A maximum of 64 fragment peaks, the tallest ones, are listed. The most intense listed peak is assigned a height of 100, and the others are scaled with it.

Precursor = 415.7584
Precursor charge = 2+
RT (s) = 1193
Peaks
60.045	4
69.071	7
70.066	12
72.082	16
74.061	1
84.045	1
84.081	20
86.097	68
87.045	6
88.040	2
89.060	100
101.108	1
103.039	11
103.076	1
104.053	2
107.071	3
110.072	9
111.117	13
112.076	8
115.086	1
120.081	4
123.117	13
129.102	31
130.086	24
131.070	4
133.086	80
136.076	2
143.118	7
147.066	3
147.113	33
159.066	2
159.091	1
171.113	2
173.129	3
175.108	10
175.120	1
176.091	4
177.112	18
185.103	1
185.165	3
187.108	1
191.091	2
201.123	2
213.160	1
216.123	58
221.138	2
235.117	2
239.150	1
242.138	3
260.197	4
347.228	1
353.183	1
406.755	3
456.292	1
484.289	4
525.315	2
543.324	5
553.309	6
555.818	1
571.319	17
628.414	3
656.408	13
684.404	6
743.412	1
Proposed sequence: (fo)-RVSLSIK, favoured, 65%; else RVS(fo)LSIK, outside chance, 5%; else something unlisted, outside chance, 30%
Measured neutral mass: 829.502 Da
Interpreted peaks for the leading candidate: 60.045 -> imm S, 72.082 -> imm V, 84.081 -> imm K-NH3, 86.097 -> imm L/I, 101.108 -> imm K, 129.102 -> y1-H2O, 130.086 -> y1-NH3, 147.113 -> y1, 185.103 -> b1, 260.197 -> y2, 347.228 -> y3, 406.755 -> prec-H2O²⁺, 456.292 -> a4, 484.289 -> b4, 543.324 -> a5, 553.309 -> b5-H2O, 571.319 -> b5, 656.408 -> a6, 684.404 -> b6

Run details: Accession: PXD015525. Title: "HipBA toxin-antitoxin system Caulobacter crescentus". The sample is from Caulobacter vibrioides NA1000. Cells lysed by pressure disruption, TCA/acetone protein precipitation, Lys-C/trypsin digestion, SCX fractionation, Fe-IMAC phosphopeptide enrichment; nano-LC C18 reversed phase, Q Exactive data-dependent MS/MS, positive mode. Experimental condition: strain: NA1000; material: cells; genotype: wild type; time: exponential phase; medium: PYE; extract: SCX fraction, IMAC phosphopeptide enrichment. The digest was prepared with trypsin. Peptides were fragmented with HCD and the spectra were recorded on Q Exactive.